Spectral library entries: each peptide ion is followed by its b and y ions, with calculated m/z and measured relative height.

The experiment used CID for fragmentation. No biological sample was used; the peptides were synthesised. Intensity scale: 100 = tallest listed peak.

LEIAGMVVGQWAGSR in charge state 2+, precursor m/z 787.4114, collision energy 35
243.134 / 4.9 (b2)
262.151 / 4.1 (y2)
319.172 / 16.0 (y3)
356.218 / 6.4 (b3)
381.188 / 3.5 (y7++)
390.210 / 14.4 (y4)
427.255 / 6.8 (b4)
480.257 / 0.8 (y9++)
484.277 / 14.5 (b5)
574.287 / 3.4 (y11++)
576.289 / 34.8 (y5)
609.806 / 6.1 (y12++)
615.317 / 13.7 (b6)
666.348 / 17.3 (y13++)
704.347 / 23.5 (y6)
714.385 / 47.4 (b7)
730.869 / 6.5 (y14++)
761.369 / 100.0 (y7)
813.454 / 32.1 (b8)
860.437 / 63.9 (y8)
870.475 / 9.8 (b9)
959.506 / 39.3 (y9)
998.534 / 16.1 (b10)
1090.546 / 6.6 (y10)
1147.568 / 28.9 (y11)
1184.613 / 10.8 (b11)
1218.605 / 11.6 (y12)
1255.650 / 19.1 (b12)
1312.672 / 3.9 (b13)
1331.689 / 2.7 (y13)
1399.704 / 5.1 (b14)

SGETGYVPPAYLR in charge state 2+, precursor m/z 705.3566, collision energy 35
274.103 / 0.7 (b3)
288.203 / 2.4 (y2)
358.708 / 0.2 (y6++)
375.151 / 2.5 (b4)
408.242 / 0.3 (y7++)
432.173 / 2.7 (b5)
451.266 / 2.2 (y3)
518.285 / 0.2 (y9++)
522.303 / 0.7 (y4)
568.809 / 1.5 (y10++)
595.236 / 12.7 (b6)
619.356 / 1.9 (y5)
633.330 / 0.4 (y11++)
661.841 / 0.2 (y12++)
694.304 / 49.6 (b7)
716.409 / 100.0 (y6)
791.357 / 1.0 (b8)
815.477 / 22.4 (y7)
888.410 / 0.3 (b9)
959.447 / 1.7 (b10)
978.541 / 6.8 (y8)
1035.562 / 5.8 (y9)
1122.510 / 1.1 (b11)
1136.610 / 1.5 (y10)
1235.594 / 1.1 (b12)
1265.652 / 0.1 (y11)

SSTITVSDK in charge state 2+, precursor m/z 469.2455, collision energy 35
147.113 / 11.7 (y1)
175.071 / 27.1 (b2)
262.140 / 8.8 (y2)
275.148 / 2.2 (y5++)
276.119 / 10.2 (b3)
349.172 / 31.8 (y3)
382.213 / 26.8 (y7++)
389.203 / 25.9 (b4)
425.729 / 10.6 (y8++)
448.240 / 32.3 (y4)
490.251 / 10.6 (b5)
549.288 / 91.4 (y5)
589.319 / 13.2 (b6)
662.372 / 47.1 (y6)
676.351 / 4.1 (b7)
763.420 / 100.0 (y7)
791.378 / 9.9 (b8)
850.452 / 2.3 (y8)

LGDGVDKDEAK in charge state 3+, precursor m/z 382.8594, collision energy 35
147.113 / 2.5 (y1)
171.113 / 11.0 (b2)
174.100 / 0.1 (y3++)
218.150 / 26.4 (y2)
231.613 / 0.2 (y4++)
286.140 / 2.1 (b3)
295.661 / 4.1 (y5++)
343.161 / 1.3 (b4)
343.179 / 1.3 (b7++)
347.193 / 4.4 (y3)
353.174 / 1.7 (y6++)
400.693 / 5.8 (b8++)
402.709 / 1.3 (y7++)
462.219 / 2.9 (y4)
465.214 / 10.9 (b9++)
488.733 / 100.0 (y9++)
500.733 / 2.0 (b10++)
557.257 / 2.1 (b6)
590.314 / 1.6 (y5)
685.352 / 0.7 (b7)
705.341 / 1.8 (y6)
800.378 / 0.5 (b8)
804.410 / 0.1 (y7)
861.431 / 0.2 (y8)
929.421 / 0.1 (b9)

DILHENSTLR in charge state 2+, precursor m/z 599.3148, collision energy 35
175.119 / 1.0 (y1)
229.118 / 7.7 (b2)
288.203 / 1.3 (y2)
342.202 / 2.4 (b3)
360.188 / 0.1 (y6++)
389.251 / 2.5 (y3)
428.717 / 100.0 (y7++)
455.717 / 0.3 (b8++)
476.283 / 11.5 (y4)
479.261 / 17.1 (b4)
485.259 / 79.8 (y8++)
512.259 / 0.1 (b9++)
541.801 / 24.9 (y9++)
590.326 / 65.8 (y5)
608.304 / 6.2 (b5)
719.368 / 66.1 (y6)
722.347 / 3.2 (b6)
809.379 / 1.8 (b7)
856.427 / 54.8 (y7)
910.427 / 1.3 (b8)
969.511 / 13.0 (y8)
1023.511 / 2.4 (b9)

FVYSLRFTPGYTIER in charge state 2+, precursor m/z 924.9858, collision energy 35
304.162 / 4.2 (y2)
410.207 / 3.1 (b3)
417.246 / 7.9 (y3)
418.219 / 2.7 (y7++)
457.250 / 2.8 (b7++)
497.239 / 5.0 (b4)
507.774 / 1.9 (b8++)
518.293 / 12.6 (y4)
542.277 / 4.4 (y9++)
556.300 / 1.4 (b9++)
584.811 / 3.2 (b10++)
610.324 / 1.9 (b5)
620.328 / 8.8 (y10++)
666.343 / 5.9 (b11++)
676.870 / 7.9 (y11++)
681.357 / 7.6 (y5)
716.867 / 6.4 (b12++)
720.386 / 26.0 (y12++)
738.378 / 23.6 (y6)
766.425 / 33.5 (b6)
773.409 / 3.2 (b13++)
801.917 / 10.8 (y13++)
835.431 / 100.0 (y7)
851.452 / 17.8 (y14++)
913.493 / 16.3 (b7)
936.479 / 29.1 (y8)
1014.541 / 54.8 (b8)
1083.547 / 78.7 (y9)
1111.594 / 1.5 (b9)
1168.615 / 12.7 (b10)
1239.648 / 2.9 (y10)
1331.678 / 22.8 (b11)
1352.732 / 0.8 (y11)
1432.726 / 13.6 (b12)
1439.764 / 0.7 (y12)
1545.810 / 12.8 (b13)
1602.828 / 2.2 (y13)
1674.853 / 74.1 (b14)
1701.896 / 2.3 (y14)

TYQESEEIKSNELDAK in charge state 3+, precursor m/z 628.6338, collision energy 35
218.150 / 2.1 (y2)
265.118 / 7.1 (b2)
333.177 / 0.2 (y3)
345.177 / 0.1 (y6++)
388.693 / 0.1 (y7++)
393.177 / 1.1 (b3)
446.261 / 0.7 (y4)
452.740 / 1.8 (y8++)
522.219 / 1.2 (b4)
554.761 / 0.1 (b9++)
573.804 / 1.5 (y10++)
575.304 / 0.7 (y5)
598.278 / 0.3 (b10++)
609.251 / 0.3 (b5)
638.325 / 0.9 (y11++)
655.299 / 0.1 (b11++)
681.841 / 8.9 (y12++)
689.346 / 0.4 (y6)
738.294 / 0.7 (b6)
746.362 / 24.2 (y13++)
776.362 / 2.1 (b13++)
776.378 / 2.1 (y7)
810.392 / 100.0 (y14++)
833.876 / 3.5 (b14++)
867.337 / 0.7 (b7)
869.394 / 0.3 (b15++)
891.923 / 3.8 (y15++)
904.473 / 0.5 (y8)
980.421 / 0.9 (b8)
1017.557 / 0.2 (y9)
1108.516 / 0.1 (b9)
1146.600 / 0.2 (y10)
1195.548 / 0.1 (b10)
1275.643 / 0.2 (y11)
1309.591 / 0.1 (b11)
1362.675 / 0.1 (y12)

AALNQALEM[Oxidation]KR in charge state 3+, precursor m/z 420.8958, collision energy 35
143.081 / 5.6 (b2)
152.111 / 0.1 (y2++)
175.119 / 0.5 (y1)
225.628 / 0.8 (y3++)
256.166 / 1.6 (b3)
290.150 / 0.7 (y4++)
303.214 / 0.2 (y2)
346.692 / 1.0 (y5++)
370.208 / 1.1 (b4)
382.210 / 2.0 (y6++)
446.239 / 1.7 (y7++)
450.249 / 0.2 (y3)
498.267 / 0.2 (b5)
503.261 / 21.9 (y8++)
559.803 / 100.0 (y9++)
569.304 / 0.2 (b6)
579.292 / 0.3 (y4)
595.322 / 11.7 (y10++)
682.388 / 0.2 (b7)
692.376 / 0.1 (y5)
763.413 / 0.1 (y6)
811.431 / 0.1 (b8)

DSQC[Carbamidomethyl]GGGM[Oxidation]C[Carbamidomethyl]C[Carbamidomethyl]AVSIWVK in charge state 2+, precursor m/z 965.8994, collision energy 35
331.125 / 0.9 (b3)
432.261 / 59.1 (y3)
491.155 / 5.9 (b4)
545.345 / 11.0 (y4)
548.177 / 3.6 (b5)
605.198 / 2.4 (b6)
632.377 / 100.0 (y5)
635.293 / 0.7 (y10++)
662.220 / 2.5 (b7)
663.804 / 1.1 (y11++)
692.315 / 0.9 (y12++)
720.825 / 1.5 (y13++)
731.445 / 19.4 (y6)
800.841 / 45.2 (y14++)
802.482 / 10.6 (y7)
809.255 / 9.1 (b8)
864.870 / 24.3 (y15++)
908.386 / 13.7 (y16++)
969.286 / 1.9 (b9)
1122.543 / 22.3 (y9)
1129.317 / 4.1 (b10)
1200.354 / 13.6 (b11)
1269.579 / 7.6 (y10)
1299.422 / 74.1 (b12)
1326.600 / 16.0 (y11)
1383.622 / 15.3 (y12)
1386.454 / 9.8 (b13)
1440.643 / 29.5 (y13)
1499.538 / 51.1 (b14)
1600.674 / 6.6 (y14)
1685.618 / 16.9 (b15)
1784.686 / 10.1 (b16)